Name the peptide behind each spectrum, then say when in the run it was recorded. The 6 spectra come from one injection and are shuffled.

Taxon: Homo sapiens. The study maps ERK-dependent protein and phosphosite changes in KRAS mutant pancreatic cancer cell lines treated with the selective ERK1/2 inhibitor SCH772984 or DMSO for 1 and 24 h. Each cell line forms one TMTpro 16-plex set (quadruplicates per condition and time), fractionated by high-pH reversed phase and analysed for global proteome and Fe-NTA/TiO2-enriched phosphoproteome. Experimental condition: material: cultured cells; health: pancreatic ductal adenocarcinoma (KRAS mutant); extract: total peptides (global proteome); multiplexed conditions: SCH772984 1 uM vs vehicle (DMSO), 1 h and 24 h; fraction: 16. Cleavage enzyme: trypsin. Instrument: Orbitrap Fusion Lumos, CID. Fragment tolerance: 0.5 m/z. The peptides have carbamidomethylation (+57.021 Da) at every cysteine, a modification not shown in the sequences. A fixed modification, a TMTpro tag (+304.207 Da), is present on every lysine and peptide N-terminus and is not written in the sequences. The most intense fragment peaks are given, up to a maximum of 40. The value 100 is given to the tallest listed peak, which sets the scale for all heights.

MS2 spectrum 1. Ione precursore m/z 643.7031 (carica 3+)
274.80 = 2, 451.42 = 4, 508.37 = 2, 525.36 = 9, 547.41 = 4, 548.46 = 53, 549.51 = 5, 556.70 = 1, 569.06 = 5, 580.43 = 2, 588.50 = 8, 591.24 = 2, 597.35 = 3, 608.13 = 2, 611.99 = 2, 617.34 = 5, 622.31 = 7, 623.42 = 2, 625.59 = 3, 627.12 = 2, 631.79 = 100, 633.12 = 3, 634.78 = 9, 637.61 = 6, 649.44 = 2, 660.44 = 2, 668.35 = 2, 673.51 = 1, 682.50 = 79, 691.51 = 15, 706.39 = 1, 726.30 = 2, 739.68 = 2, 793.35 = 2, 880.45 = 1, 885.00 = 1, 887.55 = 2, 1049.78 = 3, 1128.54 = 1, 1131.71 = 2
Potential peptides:
* NYGSPLISGSTPK | 99%
Fragment matches: 451.42 (y1); 548.46 (y2); 274.80 (y2²⁺); 726.30 (b4); 1049.78 (b7); 525.36 (b7²⁺); 569.06 (b8²⁺); 597.35 (b9²⁺); 691.51 (b11²⁺); 622.31 (b3-NH3); 588.50 (b9-H2O²⁺); 631.79 (b10-H2O²⁺); 682.50 (b11-H2O²⁺); 549.51 (y2 isotope); 623.42 (b3-NH3 isotope)
Retention time: 64.4 min

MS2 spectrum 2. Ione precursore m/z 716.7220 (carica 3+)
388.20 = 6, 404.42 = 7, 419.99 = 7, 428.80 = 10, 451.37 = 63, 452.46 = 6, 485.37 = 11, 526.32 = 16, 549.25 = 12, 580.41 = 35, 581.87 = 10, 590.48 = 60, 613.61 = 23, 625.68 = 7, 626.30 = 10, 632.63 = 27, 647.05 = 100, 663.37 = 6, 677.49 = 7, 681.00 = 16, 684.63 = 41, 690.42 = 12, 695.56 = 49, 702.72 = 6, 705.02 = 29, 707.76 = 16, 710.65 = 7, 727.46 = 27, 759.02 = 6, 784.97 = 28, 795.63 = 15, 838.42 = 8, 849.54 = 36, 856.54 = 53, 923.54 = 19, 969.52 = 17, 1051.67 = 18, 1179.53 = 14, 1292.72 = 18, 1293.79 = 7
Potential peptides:
* VEVYQQQIEM(+15.99)EK | 99%
Fragment matches: 451.37 (y1); 580.41 (y2); 727.46 (y3); 856.54 (y4); 428.80 (y4²⁺); 969.52 (y5); 485.37 (y5²⁺); 549.25 (y6²⁺); 613.61 (y7²⁺); 677.49 (y8²⁺); 759.02 (y9²⁺); 404.42 (b1); 795.63 (b4); 923.54 (b5); 1051.67 (b6); 526.32 (b6²⁺); 590.48 (b7²⁺); 1292.72 (b8); 647.05 (b8²⁺); 784.97 (b10²⁺); 849.54 (b11²⁺); 838.42 (y4-H2O); 702.72 (b9-H2O²⁺); 452.46 (y1 isotope); 1293.79 (b8 isotope)
Retention time: 69.1 min

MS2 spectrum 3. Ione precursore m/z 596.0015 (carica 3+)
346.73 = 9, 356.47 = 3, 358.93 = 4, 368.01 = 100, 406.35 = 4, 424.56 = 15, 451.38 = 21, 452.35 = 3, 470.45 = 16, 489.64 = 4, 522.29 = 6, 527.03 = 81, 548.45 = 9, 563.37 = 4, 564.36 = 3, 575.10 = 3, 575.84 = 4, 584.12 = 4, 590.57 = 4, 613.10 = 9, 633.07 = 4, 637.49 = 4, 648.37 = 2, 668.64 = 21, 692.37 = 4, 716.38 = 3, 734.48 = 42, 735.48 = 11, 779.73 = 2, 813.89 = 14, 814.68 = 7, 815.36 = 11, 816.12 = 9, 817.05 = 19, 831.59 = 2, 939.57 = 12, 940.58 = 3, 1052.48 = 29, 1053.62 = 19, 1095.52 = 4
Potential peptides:
* VEDYQLPDAK | 99%
Fragment matches: 451.38 (y1); 522.29 (y2); 637.49 (y3); 734.48 (y4); 368.01 (y4²⁺); 424.56 (y5²⁺); 648.37 (b3); 939.57 (b5); 470.45 (b5²⁺); 1052.48 (b6); 527.03 (b6²⁺); 633.07 (b8²⁺); 668.64 (b9²⁺); 716.38 (y4-H2O); 452.35 (y1 isotope); 735.48 (y4 isotope); 940.58 (b5 isotope); 1053.62 (b6 isotope)
Retention time: 68.5 min

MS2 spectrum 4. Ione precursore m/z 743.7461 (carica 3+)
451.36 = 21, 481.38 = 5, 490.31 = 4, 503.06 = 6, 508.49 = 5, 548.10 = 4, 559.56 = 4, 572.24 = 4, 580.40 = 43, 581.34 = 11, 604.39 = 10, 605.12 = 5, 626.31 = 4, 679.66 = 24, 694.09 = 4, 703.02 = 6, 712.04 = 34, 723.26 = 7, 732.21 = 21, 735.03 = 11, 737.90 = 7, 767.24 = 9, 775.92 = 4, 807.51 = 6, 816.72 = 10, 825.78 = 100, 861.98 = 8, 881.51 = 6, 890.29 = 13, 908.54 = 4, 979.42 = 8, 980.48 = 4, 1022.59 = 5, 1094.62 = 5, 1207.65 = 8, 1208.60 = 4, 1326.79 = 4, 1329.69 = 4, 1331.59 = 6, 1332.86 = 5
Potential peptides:
* SQASTTVDINTQVEK | 99%
Fragment matches: 451.36 (y1); 580.40 (y2); 679.66 (y3); 807.51 (y4); 908.54 (y5); 1022.59 (y6); 490.31 (b7²⁺); 1094.62 (b8); 1207.65 (b9); 604.39 (b9²⁺); 712.04 (b11²⁺); 775.92 (b12²⁺); 825.78 (b13²⁺); 890.29 (b14²⁺); 481.38 (b7-H2O²⁺); 703.02 (b11-H2O²⁺); 816.72 (b13-H2O²⁺); 581.34 (y2 isotope); 1208.60 (b9 isotope)
Retention time: 56.0 min

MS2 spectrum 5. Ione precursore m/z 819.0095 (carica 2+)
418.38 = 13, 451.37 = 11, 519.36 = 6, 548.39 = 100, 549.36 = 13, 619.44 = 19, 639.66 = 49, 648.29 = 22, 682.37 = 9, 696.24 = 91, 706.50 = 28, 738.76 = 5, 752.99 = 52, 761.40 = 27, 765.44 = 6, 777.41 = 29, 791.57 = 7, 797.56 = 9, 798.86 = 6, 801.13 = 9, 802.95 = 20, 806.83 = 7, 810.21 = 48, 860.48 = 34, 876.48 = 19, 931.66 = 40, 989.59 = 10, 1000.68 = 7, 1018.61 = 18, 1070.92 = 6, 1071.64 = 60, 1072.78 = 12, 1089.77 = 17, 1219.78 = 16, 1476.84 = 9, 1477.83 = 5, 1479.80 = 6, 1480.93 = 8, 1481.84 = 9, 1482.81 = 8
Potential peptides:
* LTEIVASAPK | 99%
Fragment matches: 451.37 (y1); 548.39 (y2); 619.44 (y3); 706.50 (y4); 777.41 (y5); 876.48 (y6); 989.59 (y7); 1219.78 (y9); 418.38 (b1); 519.36 (b2); 648.29 (b3); 761.40 (b4); 860.48 (b5); 931.66 (b6); 1018.61 (b7); 1089.77 (b8); 1000.68 (b7-H2O); 1071.64 (b8-H2O); 810.21 (p-H2O²⁺); 549.36 (y2 isotope); 1072.78 (b8-H2O isotope)
Retention time: 77.6 min

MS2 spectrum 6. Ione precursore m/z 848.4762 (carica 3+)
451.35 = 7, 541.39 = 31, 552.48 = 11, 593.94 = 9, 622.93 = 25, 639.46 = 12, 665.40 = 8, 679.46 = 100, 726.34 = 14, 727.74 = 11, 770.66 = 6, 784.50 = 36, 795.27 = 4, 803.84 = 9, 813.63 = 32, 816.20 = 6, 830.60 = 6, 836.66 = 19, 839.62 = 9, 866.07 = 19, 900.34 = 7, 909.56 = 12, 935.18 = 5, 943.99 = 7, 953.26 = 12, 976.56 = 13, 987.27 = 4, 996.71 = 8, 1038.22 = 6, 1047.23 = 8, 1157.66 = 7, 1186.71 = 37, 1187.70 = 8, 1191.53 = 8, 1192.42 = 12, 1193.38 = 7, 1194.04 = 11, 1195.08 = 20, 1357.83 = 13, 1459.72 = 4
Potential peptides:
* DKNDYLPLYSSSTK | 99%
Fragment matches: 451.35 (y1); 552.48 (y2); 639.46 (y3); 726.34 (y4); 813.63 (y5); 976.56 (y6); 1186.71 (y8); 593.94 (y8²⁺); 541.39 (b4²⁺); 622.93 (b5²⁺); 1357.83 (b6); 679.46 (b6²⁺); 727.74 (b7²⁺); 784.50 (b8²⁺); 866.07 (b9²⁺); 909.56 (b10²⁺); 953.26 (b11²⁺); 996.71 (b12²⁺); 1047.23 (b13²⁺); 943.99 (b11-H2O²⁺); 1038.22 (b13-H2O²⁺); 1187.70 (y8 isotope)
Retention time: 73.8 min